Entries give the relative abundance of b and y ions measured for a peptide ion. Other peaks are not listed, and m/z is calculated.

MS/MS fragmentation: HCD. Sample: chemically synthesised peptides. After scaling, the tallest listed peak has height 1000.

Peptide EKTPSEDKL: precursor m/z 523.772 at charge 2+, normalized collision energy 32
```text
[132.102,70] y1;
[258.145,290] b2;
[260.197,180] y2;
[344.679,80] y6++;
[359.193,330] b3;
[375.224,120] y3;
[459.251,50] y8++;
[504.266,70] y4;
[591.298,170] y5;
[688.351,1000] y6;
[789.399,610] y7
```

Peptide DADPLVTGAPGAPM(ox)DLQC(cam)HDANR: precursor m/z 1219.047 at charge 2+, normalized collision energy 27
```text
[175.119,20] y1;
[360.199,60] y3;
[399.151,50] b4;
[475.226,30] y4;
[512.235,100] b5;
[611.304,280] b6;
[612.285,60] y5;
[712.351,120] b7;
[769.373,70] b8;
[772.315,60] y6;
[799.346,320] y14++;
[834.865,20] y15++;
[840.410,420] b9;
[863.375,70] y16++;
[900.374,50] y7;
[913.899,210] y17++;
[963.433,130] y18++;
[1013.458,90] y8;
[1065.521,80] b12;
[1068.502,1000] y20++;
[1126.015,50] y21++;
[1128.485,20] y9;
[1161.534,100] y22++;
[1372.573,220] y11;
[1443.610,20] y12;
[1597.685,440] y14;
[1725.743,50] y16;
[1826.791,70] y17
```

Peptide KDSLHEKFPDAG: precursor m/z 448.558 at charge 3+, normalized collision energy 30
```text
[147.076,1000] y2;
[244.129,217] b2;
[291.156,300] b5++;
[355.677,150] b6++;
[359.156,500] y4;
[419.725,183] b7++;
[444.245,250] b4;
[450.714,367] y8++;
[493.259,883] b8++;
[506.225,83] y5;
[541.785,250] b9++;
[550.772,133] y10++;
[581.304,183] b5;
[599.299,900] b10++;
[608.286,650] y11++;
[634.320,183] y6;
[710.347,283] b6;
[763.362,383] y7;
[838.442,133] b7;
[900.421,67] y8;
[985.510,117] b8
```

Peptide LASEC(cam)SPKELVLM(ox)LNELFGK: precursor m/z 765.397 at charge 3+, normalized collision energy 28
```text
[147.113,80] y1;
[185.128,620] b2;
[204.134,340] y2;
[272.160,170] b3;
[351.203,350] y3;
[401.203,90] b4;
[464.287,140] y4;
[484.250,140] y8++;
[501.732,100] b9++;
[540.792,350] y9++;
[558.274,180] b10++;
[561.234,80] b5;
[590.326,50] y10++;
[593.329,140] y5;
[607.808,150] b11++;
[648.266,70] b6;
[664.350,70] b12++;
[707.372,490] y6;
[737.868,110] b13++;
[775.437,50] y13++;
[794.410,20] b14++;
[820.456,610] y7;
[823.963,250] y14++;
[867.479,230] y15++;
[915.952,160] b16++;
[947.494,410] y16++;
[967.492,620] y8;
[972.494,20] b17++;
[1002.456,140] b9;
[1012.016,210] y17++;
[1055.532,1000] y18++;
[1080.576,480] y9;
[1091.050,330] y19++;
[1115.540,220] b10;
[1179.644,110] y10;
[1214.609,290] b11;
[1292.728,20] y11;
[1327.693,70] b12
```

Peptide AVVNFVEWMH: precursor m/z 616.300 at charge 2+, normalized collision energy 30
```text
[156.077,480] y1;
[171.113,1000] b2;
[270.181,190] b3;
[287.117,330] y2;
[384.224,80] b4;
[424.692,20] y6++;
[473.197,400] y3;
[481.713,20] y7++;
[531.293,80] b5;
[602.239,530] y4;
[701.308,560] y5;
[848.376,450] y6;
[962.419,610] y7;
[1061.487,350] y8
```

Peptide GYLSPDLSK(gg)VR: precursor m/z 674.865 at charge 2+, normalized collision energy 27
```text
[175.119,40] y1;
[221.092,190] b2;
[274.187,20] y2;
[334.176,250] b3;
[421.208,180] b4;
[464.764,460] y7++;
[508.280,260] y8++;
[516.325,30] y3;
[518.261,10] b5;
[564.822,50] y9++;
[603.357,90] y4;
[646.354,40] y10++;
[716.441,70] y5;
[831.468,70] y6;
[928.521,1000] y7;
[1015.553,450] y8;
[1128.637,70] y9
```

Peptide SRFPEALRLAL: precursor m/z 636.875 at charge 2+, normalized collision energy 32
```text
[132.102,120] y1;
[203.139,130] y2;
[244.140,390] b2;
[391.209,160] b3;
[401.216,60] b7++;
[441.774,250] y8++;
[472.324,50] y4;
[479.267,480] b8++;
[515.308,140] y9++;
[535.809,80] b9++;
[571.327,200] b10++;
[585.408,50] y5;
[593.359,40] y10++;
[617.304,310] b5;
[656.445,340] y6;
[688.341,180] b6;
[785.488,110] y7;
[801.425,130] b7;
[882.541,1000] y8;
[1029.609,630] y9
```

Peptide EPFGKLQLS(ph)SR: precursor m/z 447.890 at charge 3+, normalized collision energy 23
```text
[175.119,60] y1;
[262.151,90] y2;
[271.620,80] y4++;
[335.650,20] y5++;
[392.192,60] y6++;
[429.149,130] y3;
[456.239,60] y7++;
[484.750,1000] y8++;
[542.233,80] y4;
[558.284,890] y9++;
[559.287,110] b5;
[670.292,20] y5;
[783.376,60] y6
```

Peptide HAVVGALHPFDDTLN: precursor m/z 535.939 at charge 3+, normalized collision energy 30
```text
[133.061,1000] y1;
[209.103,390] b2;
[246.145,70] y2;
[308.172,170] b3;
[393.224,80] b8++;
[407.240,90] b4;
[464.262,20] b5;
[515.285,70] b10++;
[535.299,120] b6;
[572.799,110] b11++;
[630.312,400] b12++;
[648.383,110] b7;
[680.836,440] b13++;
[737.378,50] b14++;
[785.442,240] b8
```

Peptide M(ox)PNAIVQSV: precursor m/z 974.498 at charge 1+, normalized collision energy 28
```text
[245.095,150] b2;
[333.177,80] y3;
[359.138,110] b3;
[430.175,680] b4;
[432.245,60] y4;
[543.260,1000] b5;
[545.329,20] y5;
[616.366,50] y6;
[642.328,600] b6;
[730.409,20] y7;
[770.387,210] b7;
[827.462,30] y8;
[857.419,100] b8
```

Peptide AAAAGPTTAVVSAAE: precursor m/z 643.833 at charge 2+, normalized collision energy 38
```text
[143.081,510] b2;
[148.060,1000] y1;
[214.119,470] b3;
[219.098,750] y2;
[285.156,120] b4;
[290.135,40] y3;
[342.177,100] b5;
[377.167,30] y4;
[439.230,30] b6;
[476.235,20] y5;
[540.278,20] b7;
[575.304,10] y6;
[641.325,140] b8;
[712.362,270] b9;
[811.431,180] b10;
[910.499,20] b11;
[997.531,20] b12
```

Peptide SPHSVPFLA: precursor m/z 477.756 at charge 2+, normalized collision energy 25
```text
[203.139,240] y2;
[303.156,100] b6++;
[322.151,10] b3;
[376.690,130] b7++;
[409.183,20] b4;
[433.232,240] b8++;
[447.260,50] y4;
[508.251,220] b5;
[605.304,30] b6;
[752.373,1000] b7;
[865.457,70] b8
```

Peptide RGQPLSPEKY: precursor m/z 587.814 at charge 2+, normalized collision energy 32
```text
[182.081,430] y1;
[276.666,30] b5++;
[310.176,450] y2;
[320.182,90] b6++;
[342.188,200] b3;
[368.709,20] b7++;
[439.219,30] y3;
[497.277,40] b9++;
[536.271,220] y4;
[552.325,310] b5;
[623.304,80] y5;
[639.357,1000] b6;
[736.410,10] b7;
[833.440,40] y7;
[865.453,960] b8;
[993.548,70] b9
```